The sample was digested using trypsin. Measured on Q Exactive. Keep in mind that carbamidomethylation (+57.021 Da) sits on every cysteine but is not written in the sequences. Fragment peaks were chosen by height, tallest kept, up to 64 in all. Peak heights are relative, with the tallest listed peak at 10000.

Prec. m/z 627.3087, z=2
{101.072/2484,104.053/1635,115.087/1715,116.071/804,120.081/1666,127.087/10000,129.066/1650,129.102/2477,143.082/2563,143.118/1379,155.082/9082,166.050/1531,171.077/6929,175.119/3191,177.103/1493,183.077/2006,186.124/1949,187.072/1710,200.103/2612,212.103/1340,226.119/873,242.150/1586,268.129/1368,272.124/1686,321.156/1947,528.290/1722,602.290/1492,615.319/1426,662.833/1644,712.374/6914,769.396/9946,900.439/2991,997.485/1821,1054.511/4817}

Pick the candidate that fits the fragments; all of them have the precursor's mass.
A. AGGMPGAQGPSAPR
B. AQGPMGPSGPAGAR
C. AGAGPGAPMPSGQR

Select B (AQGPMGPSGPAGAR).

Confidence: confident
Peak labels: [(175.119, "y1"), (528.290, "y6"), (615.319, "y7"), (712.374, "y8"), (769.396, "y9"), (900.439, "y10"), (997.485, "y11"), (1054.511, "y12"), (200.103, "b2"), (183.077, "b2-NH3"), (226.119, "int GPA"), (101.072, "imm. Q"), (104.053, "imm. M")]